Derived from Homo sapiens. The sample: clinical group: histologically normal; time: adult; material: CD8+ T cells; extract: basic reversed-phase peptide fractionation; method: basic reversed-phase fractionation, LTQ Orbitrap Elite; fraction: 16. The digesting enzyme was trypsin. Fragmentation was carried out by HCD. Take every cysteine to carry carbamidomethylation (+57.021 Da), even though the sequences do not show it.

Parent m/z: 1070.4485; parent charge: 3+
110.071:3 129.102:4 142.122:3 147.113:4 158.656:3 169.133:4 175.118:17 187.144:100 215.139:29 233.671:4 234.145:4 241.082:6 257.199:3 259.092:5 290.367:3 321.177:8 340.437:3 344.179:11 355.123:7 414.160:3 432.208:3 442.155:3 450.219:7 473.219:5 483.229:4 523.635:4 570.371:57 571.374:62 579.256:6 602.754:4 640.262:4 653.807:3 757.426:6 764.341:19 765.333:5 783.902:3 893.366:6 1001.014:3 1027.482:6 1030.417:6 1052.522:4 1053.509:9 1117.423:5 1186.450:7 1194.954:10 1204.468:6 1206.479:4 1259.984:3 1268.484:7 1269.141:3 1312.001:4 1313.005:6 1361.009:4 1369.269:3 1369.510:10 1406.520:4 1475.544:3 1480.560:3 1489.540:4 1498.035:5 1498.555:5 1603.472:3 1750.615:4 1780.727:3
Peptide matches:
1. TIEENSFGSQTHEAASNSDSSHEGQEESSK (very likely)
Molecular formula: C127H193N39O59
Error: -2.0 ppm
Taxon: Homo sapiens
Order not shown by the fragments: T1-I2, N5-D19, S20-E23, G24-Q25
Peak labels: imm(H) at 110.071; y1-H2O at 129.102; y1 at 147.113; a2 at 187.144; b2 at 215.139; y2 at 234.145; y3 at 321.177; b3 at 344.179; y4-H2O at 432.208; y4 at 450.219; b4 at 473.219; y5 at 579.256; y11++ at 602.754; y7 at 764.341